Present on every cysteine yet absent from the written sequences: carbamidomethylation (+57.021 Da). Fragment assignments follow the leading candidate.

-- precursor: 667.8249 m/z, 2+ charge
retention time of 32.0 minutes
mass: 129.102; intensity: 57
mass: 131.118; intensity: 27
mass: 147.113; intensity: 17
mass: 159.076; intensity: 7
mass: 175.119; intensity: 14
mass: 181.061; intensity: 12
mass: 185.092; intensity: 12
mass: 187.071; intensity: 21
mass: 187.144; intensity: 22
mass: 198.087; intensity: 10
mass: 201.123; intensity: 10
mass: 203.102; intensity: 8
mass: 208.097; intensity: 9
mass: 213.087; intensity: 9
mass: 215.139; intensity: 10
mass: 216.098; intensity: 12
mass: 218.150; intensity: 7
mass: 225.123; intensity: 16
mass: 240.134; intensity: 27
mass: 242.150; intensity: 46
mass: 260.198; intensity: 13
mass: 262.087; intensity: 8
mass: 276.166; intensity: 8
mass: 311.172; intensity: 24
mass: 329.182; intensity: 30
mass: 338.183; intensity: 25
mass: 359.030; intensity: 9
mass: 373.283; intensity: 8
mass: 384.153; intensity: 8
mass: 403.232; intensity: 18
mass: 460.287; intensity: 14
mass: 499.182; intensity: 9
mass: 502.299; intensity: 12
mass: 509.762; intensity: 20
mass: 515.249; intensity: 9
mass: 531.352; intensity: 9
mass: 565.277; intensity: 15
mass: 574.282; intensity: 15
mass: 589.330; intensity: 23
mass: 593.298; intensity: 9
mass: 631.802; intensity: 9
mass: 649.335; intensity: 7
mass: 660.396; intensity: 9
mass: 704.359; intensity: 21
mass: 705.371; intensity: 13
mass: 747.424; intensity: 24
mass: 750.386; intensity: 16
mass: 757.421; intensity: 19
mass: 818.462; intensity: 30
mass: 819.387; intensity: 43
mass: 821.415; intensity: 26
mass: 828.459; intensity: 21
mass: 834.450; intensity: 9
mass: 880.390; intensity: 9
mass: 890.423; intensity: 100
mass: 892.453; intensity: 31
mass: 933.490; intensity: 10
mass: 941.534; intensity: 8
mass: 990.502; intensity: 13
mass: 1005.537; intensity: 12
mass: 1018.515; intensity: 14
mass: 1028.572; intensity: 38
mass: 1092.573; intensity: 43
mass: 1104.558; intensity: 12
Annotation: [(129.102, "y1-H2O"), (147.113, "y1"), (203.102, "a2"), (213.087, "b2-H2O"), (260.198, "y2"), (373.283, "y3"), (384.153, "b4-H2O"), (499.182, "b5-H2O"), (531.352, "y5"), (660.396, "y6"), (747.424, "y7"), (818.462, "y8"), (933.490, "y9"), (990.502, "y10"), (1104.558, "y11")]
Proposed peptides:
#1 ETNGDASESALLK	99%
Molecular formula: C54H91N15O24
Calculated mass: 1333.6361 Da
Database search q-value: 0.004
Observed mass: 1333.635 Da
Specificity: one end was not made by the enzyme

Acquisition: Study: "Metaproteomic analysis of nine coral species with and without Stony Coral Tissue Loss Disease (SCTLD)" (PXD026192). Conditions of this sample: organism: Colpophyllia natans; material: coral nubbin (tissue with skeleton). enzyme=trypsin. MS used: Orbitrap Fusion Lumos.